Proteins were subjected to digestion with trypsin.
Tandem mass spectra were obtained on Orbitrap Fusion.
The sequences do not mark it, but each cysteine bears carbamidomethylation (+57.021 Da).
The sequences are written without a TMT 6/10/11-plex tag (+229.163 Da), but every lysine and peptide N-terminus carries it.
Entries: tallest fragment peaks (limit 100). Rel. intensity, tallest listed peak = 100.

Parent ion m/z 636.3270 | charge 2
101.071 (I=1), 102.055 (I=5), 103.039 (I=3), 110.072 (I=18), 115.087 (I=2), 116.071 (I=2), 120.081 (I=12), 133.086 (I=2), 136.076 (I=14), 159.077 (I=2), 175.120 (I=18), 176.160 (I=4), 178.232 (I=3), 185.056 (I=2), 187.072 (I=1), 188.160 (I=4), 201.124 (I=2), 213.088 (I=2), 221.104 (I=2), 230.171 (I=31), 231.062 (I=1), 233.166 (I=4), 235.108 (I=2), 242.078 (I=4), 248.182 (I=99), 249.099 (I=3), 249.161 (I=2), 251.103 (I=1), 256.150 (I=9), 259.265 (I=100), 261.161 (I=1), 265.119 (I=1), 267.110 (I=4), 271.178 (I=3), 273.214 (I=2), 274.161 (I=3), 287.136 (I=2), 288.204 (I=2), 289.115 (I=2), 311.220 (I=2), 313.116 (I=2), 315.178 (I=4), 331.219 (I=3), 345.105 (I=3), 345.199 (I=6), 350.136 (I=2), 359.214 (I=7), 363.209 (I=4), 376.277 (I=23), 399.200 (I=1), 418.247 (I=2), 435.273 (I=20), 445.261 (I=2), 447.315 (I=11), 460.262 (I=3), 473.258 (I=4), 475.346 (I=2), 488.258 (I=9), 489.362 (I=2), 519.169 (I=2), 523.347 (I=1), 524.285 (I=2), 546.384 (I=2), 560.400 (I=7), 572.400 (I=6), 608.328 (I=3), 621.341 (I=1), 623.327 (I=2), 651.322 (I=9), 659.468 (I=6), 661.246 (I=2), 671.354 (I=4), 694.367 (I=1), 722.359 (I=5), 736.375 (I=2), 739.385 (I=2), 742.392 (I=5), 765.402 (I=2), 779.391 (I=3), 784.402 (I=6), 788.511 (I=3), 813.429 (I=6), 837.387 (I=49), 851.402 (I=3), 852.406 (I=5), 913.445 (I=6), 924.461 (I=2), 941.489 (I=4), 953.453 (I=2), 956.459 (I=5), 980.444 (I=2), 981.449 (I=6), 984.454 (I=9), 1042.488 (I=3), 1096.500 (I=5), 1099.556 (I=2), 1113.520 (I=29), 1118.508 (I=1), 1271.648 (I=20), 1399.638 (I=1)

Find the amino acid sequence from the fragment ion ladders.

The uncharged mass of the precursor at m/z 636.3270 (2+) is 1270.639 Da.

Start at 19.018 (water plus a proton) and follow the y series from the C-terminus:
y1 175.120: +156.102 = R
y2 288.204: +113.084 = L/I
y3 435.273: +147.069 = F
y? 621.341: +186.068 = a mass that would fit W, or A + D, or E + G
y? 784.402: +163.061 = Y
y? 913.445: +129.043 = E
Delta mass, final y ion to intact peptide (MH+): 358.20 = E with the terminal +229.16

Take a proton (1.007) as the start and read the b series from the N-terminus:
b1 359.214: +358.207 = E with the terminal +229.16
b2 488.258: +129.044 = E
b3 651.322: +163.064 = Y
b4 722.359: +71.037 = A
b5 837.387: +115.028 = D
b6 984.454: +147.067 = F
How far from the last b ion to MH+ minus water? 269.18 = a mass that would fit L/I + R

EEYADFIR, calculated mass 1270.640 Da, is the peptide that was matched. Caveat: nothing in these steps tells L from I.

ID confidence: 0.99
Ions assigned:
imm E	102.055
imm F	120.081
imm Y	136.076
y1	175.120
intact tag	230.171
y2-NH3	271.178
y2	288.204
a1	331.219
int YAD	350.136
b1	359.214
y3-NH3	418.247
y3	435.273
a2	460.262
b2	488.258
y5	621.341
a3	623.327
b3	651.322
a4	694.367
b4	722.359
y6	784.402
b5	837.387
y7	913.445
a6	956.459
b6	984.454
parent	1271.648